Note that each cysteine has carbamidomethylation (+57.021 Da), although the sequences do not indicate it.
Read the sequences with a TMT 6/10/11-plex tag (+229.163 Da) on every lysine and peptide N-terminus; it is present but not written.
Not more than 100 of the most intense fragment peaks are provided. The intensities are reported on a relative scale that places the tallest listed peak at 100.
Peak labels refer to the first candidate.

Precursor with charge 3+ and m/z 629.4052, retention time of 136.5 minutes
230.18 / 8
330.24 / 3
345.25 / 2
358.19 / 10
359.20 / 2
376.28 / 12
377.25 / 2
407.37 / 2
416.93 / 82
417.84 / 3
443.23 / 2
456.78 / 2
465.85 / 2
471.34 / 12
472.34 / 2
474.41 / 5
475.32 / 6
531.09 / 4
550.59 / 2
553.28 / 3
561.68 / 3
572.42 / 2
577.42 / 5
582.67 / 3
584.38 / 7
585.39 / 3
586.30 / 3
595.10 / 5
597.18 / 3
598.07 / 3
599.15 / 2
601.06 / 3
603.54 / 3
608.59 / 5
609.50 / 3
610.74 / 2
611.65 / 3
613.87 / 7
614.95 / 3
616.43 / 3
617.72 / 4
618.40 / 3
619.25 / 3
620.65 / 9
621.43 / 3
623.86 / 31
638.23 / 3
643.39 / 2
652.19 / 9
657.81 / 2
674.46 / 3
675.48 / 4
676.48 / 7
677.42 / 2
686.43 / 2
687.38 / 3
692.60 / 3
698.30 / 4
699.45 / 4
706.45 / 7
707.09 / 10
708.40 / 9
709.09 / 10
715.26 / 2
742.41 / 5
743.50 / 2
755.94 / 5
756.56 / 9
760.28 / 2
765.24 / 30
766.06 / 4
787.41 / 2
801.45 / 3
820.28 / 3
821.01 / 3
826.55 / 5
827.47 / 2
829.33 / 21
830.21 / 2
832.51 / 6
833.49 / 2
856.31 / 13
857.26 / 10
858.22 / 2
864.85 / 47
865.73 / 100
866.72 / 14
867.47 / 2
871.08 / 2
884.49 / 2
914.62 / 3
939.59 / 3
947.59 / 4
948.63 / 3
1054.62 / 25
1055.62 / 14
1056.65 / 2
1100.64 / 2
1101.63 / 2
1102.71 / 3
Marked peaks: 376.28: y1+; 475.32: y2+; 832.51: y3+; 416.93: y3++; 947.59: y4+; 652.19: y7++; 708.40: y8++; 765.24: y9++; 358.19: b1+; 471.34: b2+; 584.38: b3+; 826.55: b5+; 939.59: b6+; 1054.62: b7+; 706.45: b8++; 330.24: a1+; 623.86: parent-H2O+++; 359.20: b1+ isotope; 377.25: y1+ isotope; 472.34: b2+ isotope; 585.39: b3+ isotope; 827.47: b5+ isotope; 833.49: y3+ isotope; 948.63: y4+ isotope; 1055.62: b7+ isotope
First choice: QILNQIDKVK
Confidence in the match: firm, 99%
Modifications: only the fixed ones
Chemical formula: C77[13C]12H155N18[15N]3O22
Error: -1.7 ppm
Cleavages seen: 8 of 9
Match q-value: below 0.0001
Protein: Alpha-2-HS-glycoprotein (Ahsg, P24090)
Location: 58-67
Precursor neutral mass: 1885.194 Da
Residues whose order the peaks leave open: N4-Q5

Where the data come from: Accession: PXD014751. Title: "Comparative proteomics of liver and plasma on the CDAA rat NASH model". The analysed material came from Rattus norvegicus. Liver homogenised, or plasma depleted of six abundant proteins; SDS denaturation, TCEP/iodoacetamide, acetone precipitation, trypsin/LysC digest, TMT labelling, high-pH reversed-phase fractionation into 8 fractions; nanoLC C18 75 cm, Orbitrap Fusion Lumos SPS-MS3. Recorded for this sample: strain: Han Wistar (RjHan:WI); time: 12 weeks on diet; diet: CDAA and CSAA animals mixed in one TMT plex. Digestion of the proteins employed trypsin. Instrument: Orbitrap Fusion Lumos (fragmentation by CID). Low-resolution MS/MS; allow 0.5 m/z on fragment masses.